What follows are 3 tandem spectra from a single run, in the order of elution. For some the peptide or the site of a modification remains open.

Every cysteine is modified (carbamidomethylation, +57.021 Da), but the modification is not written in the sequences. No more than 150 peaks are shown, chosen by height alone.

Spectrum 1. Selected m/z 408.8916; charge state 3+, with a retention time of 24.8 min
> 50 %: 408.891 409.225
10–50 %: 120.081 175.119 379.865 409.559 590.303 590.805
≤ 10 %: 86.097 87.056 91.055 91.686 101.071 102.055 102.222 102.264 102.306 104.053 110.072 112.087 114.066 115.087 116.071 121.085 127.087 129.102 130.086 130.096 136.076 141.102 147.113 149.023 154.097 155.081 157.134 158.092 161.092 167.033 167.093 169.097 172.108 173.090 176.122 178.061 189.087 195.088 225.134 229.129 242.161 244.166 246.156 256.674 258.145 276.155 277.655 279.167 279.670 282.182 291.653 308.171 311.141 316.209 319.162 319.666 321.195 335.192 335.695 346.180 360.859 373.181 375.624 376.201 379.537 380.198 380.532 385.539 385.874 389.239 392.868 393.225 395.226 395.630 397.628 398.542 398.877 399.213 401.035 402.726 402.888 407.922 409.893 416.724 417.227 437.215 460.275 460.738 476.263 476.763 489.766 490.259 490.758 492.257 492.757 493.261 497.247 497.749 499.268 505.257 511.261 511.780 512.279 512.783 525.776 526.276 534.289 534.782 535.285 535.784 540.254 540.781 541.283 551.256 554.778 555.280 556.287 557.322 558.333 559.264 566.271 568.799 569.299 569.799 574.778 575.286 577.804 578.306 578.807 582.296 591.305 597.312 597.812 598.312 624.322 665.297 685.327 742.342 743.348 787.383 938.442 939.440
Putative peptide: GR[Dimethyl]GR[Dimethyl]GEYFAR (prob. 90%)
Error: +0.5 ppm
Backbone bonds with an ion: 6 of 9
Organism: Homo sapiens
Fragment assignments: 102.055 [immonium E]; 112.087 [immonium R-NH3]; 120.081 [immonium F]; 121.085 [immonium F isotope]; 136.076 [immonium Y]; 158.092 [y1-NH3]; 175.119 [y1]; 176.122 [y1 isotope]; 225.134 [b2-NH3]; 229.129 [y2-NH3]; 242.161 [b2]; 246.156 [y2]; 335.192 [b6^2+]; 335.695 [b6^2+ isotope]; 376.201 [y3-NH3]; 393.225 [y3]; 402.888 [parent-H2O^3+]; 408.891 [parent^3+]; 409.225 [parent^3+ isotope]; 409.559 [parent^3+ 2nd isotope]; 409.893 [parent^3+ 3rd isotope]; 416.724 [b7^2+]; 417.227 [b7^2+ isotope]; 490.259 [b8^2+]; 490.758 [b8^2+ isotope]; 492.257 [y8^2+]; 492.757 [y8^2+ isotope]; 493.261 [y8^2+ 2nd isotope]; 525.776 [b9^2+]; 526.276 [b9^2+ isotope]; 556.287 [y4]; 685.327 [y5]

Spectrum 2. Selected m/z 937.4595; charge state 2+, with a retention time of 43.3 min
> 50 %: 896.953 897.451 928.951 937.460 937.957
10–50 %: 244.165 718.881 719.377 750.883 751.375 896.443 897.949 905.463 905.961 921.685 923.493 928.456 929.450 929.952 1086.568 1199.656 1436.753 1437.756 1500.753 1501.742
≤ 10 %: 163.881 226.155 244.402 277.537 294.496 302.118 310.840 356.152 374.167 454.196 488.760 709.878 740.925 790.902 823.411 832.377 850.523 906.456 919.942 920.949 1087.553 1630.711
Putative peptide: QTGSPGM[Oxidation]IYSTR[Dimethyl]YGSPK (prob. 35%) or something else (prob. 65%)
Fragment assignments: 226.155 [y2-H2O]; 244.165 [y2]; 302.118 [internal PGM[Oxidation]]; 356.152 [b4-H2O]; 374.167 [b4]; 454.196 [b5-NH3]; 718.881 [y13-CH4SO^2+]; 719.377 [y13-CH4SO^2+ isotope]; 750.883 [y13^2+]; 905.463 [parent-CH4SO^2+]; 905.961 [parent-CH4SO^2+ isotope]; 906.456 [parent-CH4SO^2+ 2nd isotope]; 923.493 [y8]; 928.456 [parent-H2O^2+]; 928.951 [parent-NH3^2+]; 929.450 [parent-NH3^2+ isotope]; 929.952 [parent-NH3^2+ 2nd isotope]; 937.460 [parent^2+]; 937.957 [parent^2+ isotope]; 1086.568 [y9]; 1199.656 [y10]; 1436.753 [y13-CH4SO]; 1437.756 [y13-CH4SO isotope]; 1500.753 [y13]

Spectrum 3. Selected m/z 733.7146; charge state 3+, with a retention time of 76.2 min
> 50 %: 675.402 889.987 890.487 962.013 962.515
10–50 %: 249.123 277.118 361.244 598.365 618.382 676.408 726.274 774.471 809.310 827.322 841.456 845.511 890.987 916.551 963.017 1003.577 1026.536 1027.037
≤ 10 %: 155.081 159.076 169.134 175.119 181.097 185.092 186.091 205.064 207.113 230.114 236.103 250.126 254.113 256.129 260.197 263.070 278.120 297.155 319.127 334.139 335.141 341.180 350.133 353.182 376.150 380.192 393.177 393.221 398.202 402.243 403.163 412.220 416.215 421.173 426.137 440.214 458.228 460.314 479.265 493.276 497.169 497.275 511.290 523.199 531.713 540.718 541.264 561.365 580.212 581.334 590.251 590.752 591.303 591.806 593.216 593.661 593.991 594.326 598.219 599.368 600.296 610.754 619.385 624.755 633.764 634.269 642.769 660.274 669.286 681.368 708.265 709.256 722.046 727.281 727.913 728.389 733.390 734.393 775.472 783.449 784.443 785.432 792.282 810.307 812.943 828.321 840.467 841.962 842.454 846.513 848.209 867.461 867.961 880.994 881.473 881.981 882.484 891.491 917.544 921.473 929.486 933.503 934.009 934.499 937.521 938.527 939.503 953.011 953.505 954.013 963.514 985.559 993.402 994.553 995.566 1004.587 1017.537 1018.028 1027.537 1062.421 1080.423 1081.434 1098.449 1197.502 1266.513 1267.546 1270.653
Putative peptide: FEGSPGGLR[Dimethyl]FEGPGGQPVGGLR (prob. 85%) or something else (prob. 15%)
Error: -0.6 ppm
Backbone bonds with an ion: 15 of 21
Organism: Homo sapiens
Fragment assignments: 155.081 [internal PG]; 175.119 [y1]; 185.092 [internal SP]; 249.123 [a2]; 250.126 [a2 isotope]; 277.118 [b2]; 278.120 [b2 isotope]; 334.139 [b3]; 335.141 [b3 isotope]; 393.177 [a4]; 402.243 [y4]; 403.163 [b4-H2O]; 412.220 [y9-NH3^2+]; 421.173 [b4]; 581.334 [y6-NH3]; 598.365 [y6]; 599.368 [y6 isotope]; 783.449 [y8]; 784.443 [y15^2+]; 812.943 [y16^2+]; 840.467 [y9]; 841.456 [y17^2+]; 841.962 [y17^2+ isotope]; 880.994 [y18-H2O^2+]; 881.473 [y18-NH3^2+]; 881.981 [y18-NH3^2+ isotope]; 882.484 [y18-NH3^2+ 2nd isotope]; 889.987 [y18^2+]; 890.487 [y18^2+ isotope]; 890.987 [y18^2+ 2nd isotope]; 891.491 [y18^2+ 3rd isotope]; 929.486 [b9]; 933.503 [y19^2+]; 934.009 [y19^2+ isotope]; 937.521 [y10]; 938.527 [y10 isotope]; 953.011 [y20-H2O^2+]; 953.505 [y20-H2O^2+ isotope]; 954.013 [y20-H2O^2+ 2nd isotope]; 962.013 [y20^2+]; 962.515 [y20^2+ isotope]; 963.017 [y20^2+ 2nd isotope]; 963.514 [y20^2+ 3rd isotope]; 994.553 [y11]; 1017.537 [y21-H2O^2+]; 1026.536 [y21^2+]; 1027.037 [y21^2+ isotope]; 1027.537 [y21^2+ 2nd isotope]; 1270.653 [y13]

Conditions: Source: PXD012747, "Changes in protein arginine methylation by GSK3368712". In terms of species, the sample is from Homo sapiens. Digested with trypsin. Fragment ions were generated by HCD.